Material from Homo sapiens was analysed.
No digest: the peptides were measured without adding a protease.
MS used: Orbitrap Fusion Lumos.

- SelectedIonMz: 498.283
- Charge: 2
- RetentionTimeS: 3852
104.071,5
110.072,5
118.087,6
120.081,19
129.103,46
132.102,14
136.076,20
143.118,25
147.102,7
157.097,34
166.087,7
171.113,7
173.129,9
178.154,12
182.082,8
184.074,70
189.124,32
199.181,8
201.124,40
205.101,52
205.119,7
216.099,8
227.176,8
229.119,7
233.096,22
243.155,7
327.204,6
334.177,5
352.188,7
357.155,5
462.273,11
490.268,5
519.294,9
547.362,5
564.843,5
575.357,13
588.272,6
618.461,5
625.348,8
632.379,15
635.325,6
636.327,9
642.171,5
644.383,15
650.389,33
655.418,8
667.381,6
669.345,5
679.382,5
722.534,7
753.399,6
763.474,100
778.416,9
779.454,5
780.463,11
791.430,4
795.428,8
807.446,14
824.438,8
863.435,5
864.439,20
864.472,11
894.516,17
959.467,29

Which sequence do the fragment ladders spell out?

The precursor has m/z 498.283 and charge 2+, which gives a neutral mass of 994.551 Da.

y ions in order from the C-terminus, measured from water plus a proton (19.018):
y1 132.102: +113.084 = L/I
y2 189.124: +57.022 = G
y3 352.188: +163.064 = Y
y ion 650.389: +298.201 = unidentified residues
y ion 763.474: +113.085 = L/I
y ion 894.516: +131.042 = M
Delta (MH+ - last y): 101.04 = T

With a proton (1.007) as the starting point, the b ladder from the N-terminus reads:
b2 233.096: +232.089 = a gap that fits M + T (order open)
b ion 644.383: +411.287 = unidentified residues
b ion 807.446: +163.063 = Y
b ion 864.472: +57.026 = G
From the final b ion to the whole peptide (MH+ minus water): 113.08 = L/I

That gives TML[gap 298.201]YGL; these steps do not settle the rest. L = Leu or Ile.

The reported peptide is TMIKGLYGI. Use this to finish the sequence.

298.201: KGL, 298.200 by calculation
Calculated mass 994.552 Da; observed 994.551 Da.

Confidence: confident, 99%
Marked peaks: 132.102 = y1 +I; 189.124 = y2 +G; 352.188 = y3 +Y; 650.389 = y6 +KGL; 763.474 = y7 +I; 894.516 = y8 +M; 233.096 = b2 +TM; 644.383 = b6; 807.446 = b7 +Y; 864.472 = b8 +G; 171.113 = y2-18; 334.177 = y3-18; 205.101 = a2; 779.454 = a7; 462.273 = int KGLY; 136.076 = imm(Y)